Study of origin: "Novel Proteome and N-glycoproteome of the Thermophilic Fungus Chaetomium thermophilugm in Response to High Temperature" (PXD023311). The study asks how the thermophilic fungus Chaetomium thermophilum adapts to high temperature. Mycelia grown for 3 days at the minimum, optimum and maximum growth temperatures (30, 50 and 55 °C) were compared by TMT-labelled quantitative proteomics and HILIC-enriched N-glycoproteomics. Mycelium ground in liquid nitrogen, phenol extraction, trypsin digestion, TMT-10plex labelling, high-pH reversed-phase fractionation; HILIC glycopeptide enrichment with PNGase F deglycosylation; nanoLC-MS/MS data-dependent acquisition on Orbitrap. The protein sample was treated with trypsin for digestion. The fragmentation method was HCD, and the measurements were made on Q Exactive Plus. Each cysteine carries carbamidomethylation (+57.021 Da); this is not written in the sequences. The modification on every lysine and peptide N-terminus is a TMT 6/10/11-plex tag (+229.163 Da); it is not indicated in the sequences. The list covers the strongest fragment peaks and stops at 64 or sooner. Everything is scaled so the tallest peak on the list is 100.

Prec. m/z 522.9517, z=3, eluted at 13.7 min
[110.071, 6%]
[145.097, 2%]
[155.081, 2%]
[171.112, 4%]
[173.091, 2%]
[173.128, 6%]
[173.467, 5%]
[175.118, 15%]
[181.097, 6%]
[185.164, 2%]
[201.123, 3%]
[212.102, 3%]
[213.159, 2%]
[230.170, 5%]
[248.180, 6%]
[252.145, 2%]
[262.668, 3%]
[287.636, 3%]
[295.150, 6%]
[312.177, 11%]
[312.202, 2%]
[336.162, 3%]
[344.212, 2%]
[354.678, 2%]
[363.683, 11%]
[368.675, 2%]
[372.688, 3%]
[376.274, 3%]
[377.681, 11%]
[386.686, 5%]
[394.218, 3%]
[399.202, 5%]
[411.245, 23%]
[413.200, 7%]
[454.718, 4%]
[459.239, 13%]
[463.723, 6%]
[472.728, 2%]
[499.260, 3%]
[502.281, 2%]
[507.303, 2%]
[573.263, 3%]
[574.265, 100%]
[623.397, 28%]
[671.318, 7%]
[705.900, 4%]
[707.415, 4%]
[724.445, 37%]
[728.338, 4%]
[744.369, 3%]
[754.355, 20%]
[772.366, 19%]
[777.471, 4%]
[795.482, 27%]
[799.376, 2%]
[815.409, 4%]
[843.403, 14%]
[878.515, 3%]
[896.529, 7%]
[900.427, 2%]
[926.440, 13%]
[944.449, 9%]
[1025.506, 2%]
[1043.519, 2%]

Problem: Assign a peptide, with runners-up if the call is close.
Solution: NDDPTATVLVHR
Probability: 0.99

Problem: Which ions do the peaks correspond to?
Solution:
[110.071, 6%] [imm(H)]
[145.097, 2%] [internal TA-CO]
[155.081, 2%] [internal TA-H2O]
[171.112, 4%] [none]
[173.091, 2%] [internal TA]
[173.128, 6%] [internal TV-CO]
[173.467, 5%] [none]
[175.118, 15%] [y1]
[181.097, 6%] [none]
[185.164, 2%] [internal VL-CO]
[201.123, 3%] [internal TV]
[212.102, 3%] [none]
[213.159, 2%] [internal VL]
[230.170, 5%] [tag ion]
[248.180, 6%] [none]
[252.145, 2%] [none]
[262.668, 3%] [y4++]
[287.636, 3%] [none]
[295.150, 6%] [y2-NH3]
[312.177, 11%] [y2]
[312.202, 2%] [y5++]
[336.162, 3%] [none]
[344.212, 2%] [b1]
[354.678, 2%] [none]
[363.683, 11%] [none]
[368.675, 2%] [none]
[372.688, 3%] [none]
[376.274, 3%] [none]
[377.681, 11%] [none]
[386.686, 5%] [none]
[394.218, 3%] [y3-NH3]
[399.202, 5%] [none]
[411.245, 23%] [y3]
[413.200, 7%] [none]
[454.718, 4%] [none]
[459.239, 13%] [b2]
[463.723, 6%] [none]
[472.728, 2%] [none]
[499.260, 3%] [none]
[502.281, 2%] [none]
[507.303, 2%] [y4-NH3]
[573.263, 3%] [none]
[574.265, 100%] [b3]
[623.397, 28%] [y5]
[671.318, 7%] [b4]
[705.900, 4%] [none]
[707.415, 4%] [y6-NH3]
[724.445, 37%] [y6]
[728.338, 4%] [none]
[744.369, 3%] [a5]
[754.355, 20%] [b5-H2O]
[772.366, 19%] [b5]
[777.471, 4%] [y7-H2O]
[795.482, 27%] [y7]
[799.376, 2%] [none]
[815.409, 4%] [a6]
[843.403, 14%] [b6]
[878.515, 3%] [y8-H2O]
[896.529, 7%] [y8]
[900.427, 2%] [none]
[926.440, 13%] [b7-H2O]
[944.449, 9%] [b7]
[1025.506, 2%] [b8-H2O]
[1043.519, 2%] [b8]